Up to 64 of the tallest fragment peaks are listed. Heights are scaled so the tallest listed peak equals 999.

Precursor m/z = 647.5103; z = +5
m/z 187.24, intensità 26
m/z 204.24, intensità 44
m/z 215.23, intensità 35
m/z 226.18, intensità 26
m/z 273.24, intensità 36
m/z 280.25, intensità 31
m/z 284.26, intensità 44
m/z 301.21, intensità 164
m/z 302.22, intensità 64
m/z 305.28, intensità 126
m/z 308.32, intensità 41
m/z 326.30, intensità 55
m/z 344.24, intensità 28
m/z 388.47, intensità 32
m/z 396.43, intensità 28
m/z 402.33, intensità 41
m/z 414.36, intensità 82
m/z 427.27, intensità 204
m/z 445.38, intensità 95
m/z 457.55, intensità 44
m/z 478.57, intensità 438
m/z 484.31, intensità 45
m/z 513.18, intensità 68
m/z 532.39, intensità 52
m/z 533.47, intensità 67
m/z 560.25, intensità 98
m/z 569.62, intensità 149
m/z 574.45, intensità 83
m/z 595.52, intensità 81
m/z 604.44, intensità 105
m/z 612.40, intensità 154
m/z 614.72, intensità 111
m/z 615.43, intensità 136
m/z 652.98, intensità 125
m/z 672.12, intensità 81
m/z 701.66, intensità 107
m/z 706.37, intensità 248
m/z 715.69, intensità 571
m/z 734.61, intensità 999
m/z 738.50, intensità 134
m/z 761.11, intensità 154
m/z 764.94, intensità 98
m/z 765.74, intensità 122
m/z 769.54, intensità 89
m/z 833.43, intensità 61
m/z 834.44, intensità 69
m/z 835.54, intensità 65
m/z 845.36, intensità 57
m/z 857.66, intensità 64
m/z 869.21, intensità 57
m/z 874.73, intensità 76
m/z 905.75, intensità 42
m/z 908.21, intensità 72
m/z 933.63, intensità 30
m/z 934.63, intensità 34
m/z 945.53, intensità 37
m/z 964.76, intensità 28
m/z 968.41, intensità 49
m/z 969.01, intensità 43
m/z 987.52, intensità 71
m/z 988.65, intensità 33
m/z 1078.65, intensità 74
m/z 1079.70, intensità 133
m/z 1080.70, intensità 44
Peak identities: y4 at 402.33 | y9²⁺ at 478.57 | y13²⁺ at 672.12 | y14²⁺ at 715.69 | y15²⁺ at 764.94 | y16²⁺ at 833.43 | b2 at 301.21 | b3 at 414.36 | b4 at 513.18 | a2 at 273.24 | b9²⁺ or b15³⁺ at 569.62 | b6-H2O or y22³⁺ at 738.50
Best hit: YHLVDKEHDSAEGSHVSGQSN[+0.9840]GRDPQALAK, probability 75%; else YHLVDKEHDSAEGSHVSGQSNGRDPQ[+0.9840]ALAK, probability 5%; else YHLVDKEHDSAEGSHVSGQ[+0.9840]SNGRDPQALAK, probability 5%
The peaks do not settle the modification site.
Species: Homo sapiens; Precursor neutral mass: 3232.515 Da

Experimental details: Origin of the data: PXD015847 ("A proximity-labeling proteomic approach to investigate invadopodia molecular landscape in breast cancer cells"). The sample was prepared from Homo sapiens. Conditions of this sample: strain: MDA-MB-231; material: cells; extract: avidin pulldown of biotinylated proteins. Digestion was done with trypsin. Analysis was carried out on LTQ Orbitrap Velos. MS2 resolution: low (0.5 m/z tolerance).